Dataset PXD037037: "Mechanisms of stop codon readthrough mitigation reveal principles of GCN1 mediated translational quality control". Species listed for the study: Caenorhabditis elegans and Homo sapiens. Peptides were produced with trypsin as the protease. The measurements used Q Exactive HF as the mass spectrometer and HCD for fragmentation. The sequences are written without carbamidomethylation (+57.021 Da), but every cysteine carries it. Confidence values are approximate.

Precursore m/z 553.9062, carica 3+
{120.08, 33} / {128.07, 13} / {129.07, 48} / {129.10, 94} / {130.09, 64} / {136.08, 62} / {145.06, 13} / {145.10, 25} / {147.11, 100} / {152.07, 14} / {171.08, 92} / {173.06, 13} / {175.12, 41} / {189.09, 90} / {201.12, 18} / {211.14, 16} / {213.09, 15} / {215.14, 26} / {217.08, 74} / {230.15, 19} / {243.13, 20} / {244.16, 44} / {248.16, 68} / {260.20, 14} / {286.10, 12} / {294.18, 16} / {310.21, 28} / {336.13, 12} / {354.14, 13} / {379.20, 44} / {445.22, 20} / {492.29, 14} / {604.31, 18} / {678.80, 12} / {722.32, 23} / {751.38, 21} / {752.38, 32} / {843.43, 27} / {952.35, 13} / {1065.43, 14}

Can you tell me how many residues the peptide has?
The peptide has 14 residues.

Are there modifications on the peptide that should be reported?
Yes, it bears deamidation on N6.

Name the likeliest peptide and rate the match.
1. TDSTCN[+0.9840]HSTYIMTK (95%)

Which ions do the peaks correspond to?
{"y1-H2O": 129.10, "y1-NH3": 130.09, "imm Y": 136.08, "y1": 147.11, "a2": 189.09, "b2": 217.08, "y2-H2O": 230.15, "y2": 248.16, "b3-H2O": 286.10, "y3": 379.20, "y11^2": 678.80, "y12^2": 722.32, "y7": 843.43}

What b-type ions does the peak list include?
b2.